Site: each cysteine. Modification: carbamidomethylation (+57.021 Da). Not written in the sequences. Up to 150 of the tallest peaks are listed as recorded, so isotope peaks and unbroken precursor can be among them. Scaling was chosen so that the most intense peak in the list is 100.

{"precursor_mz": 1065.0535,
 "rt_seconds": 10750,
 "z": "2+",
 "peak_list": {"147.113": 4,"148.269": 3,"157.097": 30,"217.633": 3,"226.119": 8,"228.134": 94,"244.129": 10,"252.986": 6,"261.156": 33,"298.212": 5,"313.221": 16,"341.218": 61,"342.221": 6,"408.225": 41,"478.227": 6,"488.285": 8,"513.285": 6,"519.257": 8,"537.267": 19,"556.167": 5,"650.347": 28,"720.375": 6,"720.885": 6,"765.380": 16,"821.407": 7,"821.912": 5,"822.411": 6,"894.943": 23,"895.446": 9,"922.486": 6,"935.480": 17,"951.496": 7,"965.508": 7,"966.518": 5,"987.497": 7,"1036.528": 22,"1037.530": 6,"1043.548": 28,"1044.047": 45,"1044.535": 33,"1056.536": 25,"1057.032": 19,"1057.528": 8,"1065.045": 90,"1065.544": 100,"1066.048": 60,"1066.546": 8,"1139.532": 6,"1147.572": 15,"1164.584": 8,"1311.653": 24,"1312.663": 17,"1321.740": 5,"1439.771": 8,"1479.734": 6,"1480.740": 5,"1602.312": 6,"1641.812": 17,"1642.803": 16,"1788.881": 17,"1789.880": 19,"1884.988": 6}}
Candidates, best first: {"[+43.0058]-LAIFSDKFQTGLDLEFNK": "90%"}
Modifications: carbamylation on the N-terminus | Calculated monoisotopic mass: 2128.0841 Da | Backbone bonds with an ion: 15 of 17 | Protein's organism: Nematostella vectensis | Order not fixed by the main ion series: S5-D6, G11-L12
Labelled peaks:
147.113,y1
261.156,y2
408.225,y3
537.267,y4
650.347,y5
765.380,y6
935.480,y8
1036.528,y9
1164.584,y10
1311.653,y11
1439.771,y12
720.375,y12²⁺
1641.812,y14
821.407,y14²⁺
1788.881,y15
894.943,y15²⁺
951.496,y16²⁺
157.097,b1
228.134,b2
341.218,b3
488.285,b4
965.508,b8
1479.734,b13
244.129,y2-NH3
519.257,y4-H2O
1147.572,y10-NH3
313.221,a3
1056.536,precursor-NH3²⁺
1065.045,precursor²⁺
478.227,int(FSDK)
342.221,b3 13C
821.912,y14²⁺ 13C
822.411,y14²⁺ 13C2
895.446,y15²⁺ 13C
966.518,b8 13C
1037.530,y9 13C
1057.032,precursor-NH3²⁺ 13C
1057.528,precursor-NH3²⁺ 13C2
1065.544,precursor²⁺ 13C
1066.048,precursor²⁺ 13C2
1066.546,precursor²⁺ 13C3
1312.663,y11 13C
1480.740,b13 13C
1642.803,y14 13C
1789.880,y15 13C

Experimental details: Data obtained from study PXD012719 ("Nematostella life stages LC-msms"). The sample was prepared from Nematostella vectensis. Peptides were produced with trypsin as the protease. For these measurements the instrument was Q Exactive and fragmentation was done by HCD.